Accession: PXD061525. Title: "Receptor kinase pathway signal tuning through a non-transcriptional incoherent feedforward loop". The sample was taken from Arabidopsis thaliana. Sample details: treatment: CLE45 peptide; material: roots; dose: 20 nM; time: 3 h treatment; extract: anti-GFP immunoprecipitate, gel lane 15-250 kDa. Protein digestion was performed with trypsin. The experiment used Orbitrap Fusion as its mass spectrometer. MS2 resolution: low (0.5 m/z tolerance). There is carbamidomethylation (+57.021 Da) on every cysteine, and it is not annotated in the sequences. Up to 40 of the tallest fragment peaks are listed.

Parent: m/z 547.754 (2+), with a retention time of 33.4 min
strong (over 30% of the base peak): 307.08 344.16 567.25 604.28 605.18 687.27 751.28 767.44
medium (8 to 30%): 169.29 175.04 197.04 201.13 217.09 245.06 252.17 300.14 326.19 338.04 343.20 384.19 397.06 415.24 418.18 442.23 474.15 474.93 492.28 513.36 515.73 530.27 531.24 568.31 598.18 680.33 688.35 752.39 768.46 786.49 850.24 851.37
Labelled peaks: 307.08 (y2); 604.28 (y5); 751.28 (y6); 850.24 (y7); 245.06 (b2); 344.16 (b3); 418.18 (y3-H2O); 326.19 (b3-H2O); 217.09 (a2); 474.15 (y8^2 or b4-NH3); 605.18 (y5+i); 752.39 (y6+i)
What it could be: {"FPVM[Oxidation]PAECK": 0.99}
Calculated monoisotopic mass: 1093.4936 Da | Bonds covered: 4 of 8 | Residues the ladder does not order: F1-P2, P5-E7, C8-K9